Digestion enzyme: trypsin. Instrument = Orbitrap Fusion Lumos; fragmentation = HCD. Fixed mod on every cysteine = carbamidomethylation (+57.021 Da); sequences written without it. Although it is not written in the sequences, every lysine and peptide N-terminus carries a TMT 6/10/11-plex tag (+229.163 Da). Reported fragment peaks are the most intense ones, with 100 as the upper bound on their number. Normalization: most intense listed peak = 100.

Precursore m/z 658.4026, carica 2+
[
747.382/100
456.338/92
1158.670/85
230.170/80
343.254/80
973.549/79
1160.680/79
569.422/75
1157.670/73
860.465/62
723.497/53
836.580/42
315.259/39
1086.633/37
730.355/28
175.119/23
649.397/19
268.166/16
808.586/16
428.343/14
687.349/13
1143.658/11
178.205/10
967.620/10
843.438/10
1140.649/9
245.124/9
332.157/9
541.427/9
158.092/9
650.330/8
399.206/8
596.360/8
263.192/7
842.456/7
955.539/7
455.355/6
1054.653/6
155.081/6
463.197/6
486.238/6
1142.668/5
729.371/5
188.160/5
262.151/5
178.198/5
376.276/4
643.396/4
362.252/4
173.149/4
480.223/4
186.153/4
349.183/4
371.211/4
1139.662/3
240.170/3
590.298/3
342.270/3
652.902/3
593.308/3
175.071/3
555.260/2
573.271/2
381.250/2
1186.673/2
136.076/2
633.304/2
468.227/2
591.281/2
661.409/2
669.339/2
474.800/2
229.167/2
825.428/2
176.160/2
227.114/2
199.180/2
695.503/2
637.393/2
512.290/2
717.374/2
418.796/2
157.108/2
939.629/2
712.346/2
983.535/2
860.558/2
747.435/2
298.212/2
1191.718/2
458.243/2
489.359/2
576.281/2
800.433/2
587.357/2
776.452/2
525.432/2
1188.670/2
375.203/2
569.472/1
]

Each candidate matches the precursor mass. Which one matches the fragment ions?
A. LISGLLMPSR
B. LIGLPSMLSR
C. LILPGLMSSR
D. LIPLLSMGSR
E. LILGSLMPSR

Final answer: C, LILPGLMSSR.

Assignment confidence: near certain
Assigned peaks:
747.38	y7
456.34	b2
230.17	tag ion
343.25	b1
973.55	y9
569.42	b3
860.47	y8
723.50	b5
836.58	b6
315.26	a1
730.36	y7-NH3
175.12	y1
649.40	p-H2O(2+)
268.17	int. LPG
808.59	a6
428.34	a2
967.62	b7
843.44	y8-NH3
245.12	y2-NH3
332.16	y3-NH3
541.43	a3
158.09	y1-NH3
650.33	y6
399.21	int. PGLM
842.46	y8-H2O
955.54	y9-H2O
1054.65	b8
155.08	int. PG
463.20	y4-NH3
486.24	int. PGLMS
729.37	y7-H2O
262.15	y2
480.22	y4
349.18	y3
593.31	y5
175.07	int. SS
573.27	int. PGLMSS
381.25	int. ILPG
633.30	y6-NH3
695.50	a5
157.11	y1-H2O
939.63	a7
576.28	y5-NH3